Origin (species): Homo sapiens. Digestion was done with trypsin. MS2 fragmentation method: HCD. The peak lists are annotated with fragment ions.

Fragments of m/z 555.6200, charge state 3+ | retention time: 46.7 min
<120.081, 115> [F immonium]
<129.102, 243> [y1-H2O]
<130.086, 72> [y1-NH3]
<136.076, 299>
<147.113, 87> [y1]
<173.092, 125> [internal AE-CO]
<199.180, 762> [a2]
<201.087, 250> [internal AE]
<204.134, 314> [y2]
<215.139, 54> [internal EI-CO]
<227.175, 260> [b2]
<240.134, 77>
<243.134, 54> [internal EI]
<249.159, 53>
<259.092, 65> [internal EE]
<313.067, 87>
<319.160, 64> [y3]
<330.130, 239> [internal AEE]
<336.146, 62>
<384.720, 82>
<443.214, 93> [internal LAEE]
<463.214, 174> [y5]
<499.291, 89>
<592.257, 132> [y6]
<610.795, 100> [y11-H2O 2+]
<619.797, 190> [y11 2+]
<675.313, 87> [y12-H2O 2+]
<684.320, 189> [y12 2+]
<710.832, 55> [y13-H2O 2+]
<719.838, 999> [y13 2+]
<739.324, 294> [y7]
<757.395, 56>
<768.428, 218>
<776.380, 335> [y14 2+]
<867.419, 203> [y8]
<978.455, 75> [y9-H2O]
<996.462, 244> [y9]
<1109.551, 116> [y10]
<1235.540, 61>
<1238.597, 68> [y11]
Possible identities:
1. LLAEEIEKFQ(+0.98)GSDGK	confident
Modified residues: deamidation on Q10; Molecular formula: C73H117N17O27; Calculated mass: 1663.8305 Da; Precursor error: +4.6 ppm; Bond coverage: 13 of 14; Organism: Homo sapiens; Precursor neutral mass: 1663.838 Da